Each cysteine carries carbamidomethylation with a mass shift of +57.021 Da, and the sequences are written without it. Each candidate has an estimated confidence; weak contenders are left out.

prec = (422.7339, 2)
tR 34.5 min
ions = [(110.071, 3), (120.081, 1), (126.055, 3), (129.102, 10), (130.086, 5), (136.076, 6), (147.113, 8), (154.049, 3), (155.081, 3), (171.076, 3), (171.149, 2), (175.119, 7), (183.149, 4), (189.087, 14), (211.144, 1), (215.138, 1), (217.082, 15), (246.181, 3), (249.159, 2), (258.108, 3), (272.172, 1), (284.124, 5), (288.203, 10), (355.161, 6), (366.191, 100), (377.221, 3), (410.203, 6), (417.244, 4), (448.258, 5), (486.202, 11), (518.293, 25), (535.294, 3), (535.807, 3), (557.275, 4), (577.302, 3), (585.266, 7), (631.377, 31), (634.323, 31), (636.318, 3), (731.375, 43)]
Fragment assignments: y1 (147.113), y2 (246.181), y3 (377.221), y4 (448.258), y5 (577.302), y6 (634.323), y7 (731.375), y7(2+) (366.191), b2 (211.144), y1-18 (129.102), y1-17 (130.086), a2 (183.149), internal PG (155.081), internal GEA (258.108), internal PGE (284.124), internal PGEA (355.161), internal PGEAM (486.202), internal PGEAMV (585.266)
Top hit: IPGEAMVK
Reliability: firm, 99%
Elemental formula: C37H65N9O11S; From protein: Casein kinase II subunit beta (CSNK2B, P67870); Residues: 127-134; Order taken from the database: none

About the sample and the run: Sample species: Homo sapiens. Tandem mass spectra were obtained by HCD.